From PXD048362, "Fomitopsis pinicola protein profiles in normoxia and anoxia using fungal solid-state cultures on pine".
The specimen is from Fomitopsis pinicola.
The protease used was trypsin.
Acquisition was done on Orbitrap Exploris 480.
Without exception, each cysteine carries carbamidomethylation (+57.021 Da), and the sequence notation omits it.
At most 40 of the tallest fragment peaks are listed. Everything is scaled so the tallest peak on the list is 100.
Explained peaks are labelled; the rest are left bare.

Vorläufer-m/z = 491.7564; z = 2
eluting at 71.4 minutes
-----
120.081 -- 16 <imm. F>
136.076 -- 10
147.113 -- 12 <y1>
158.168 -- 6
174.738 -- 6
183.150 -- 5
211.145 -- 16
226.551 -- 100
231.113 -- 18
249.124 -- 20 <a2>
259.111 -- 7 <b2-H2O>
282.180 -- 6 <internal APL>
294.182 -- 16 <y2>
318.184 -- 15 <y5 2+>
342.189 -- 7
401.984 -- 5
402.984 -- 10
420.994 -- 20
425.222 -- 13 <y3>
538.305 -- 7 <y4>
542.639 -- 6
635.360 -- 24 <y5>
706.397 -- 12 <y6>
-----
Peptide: EFAPLMFK - 99%
Modifications: none
Precursor mass error: -1.1 ppm
Share of listed intensity explained: 41%
Backbone bonds with an ion: 6 of 7
Measured neutral mass: 981.498 Da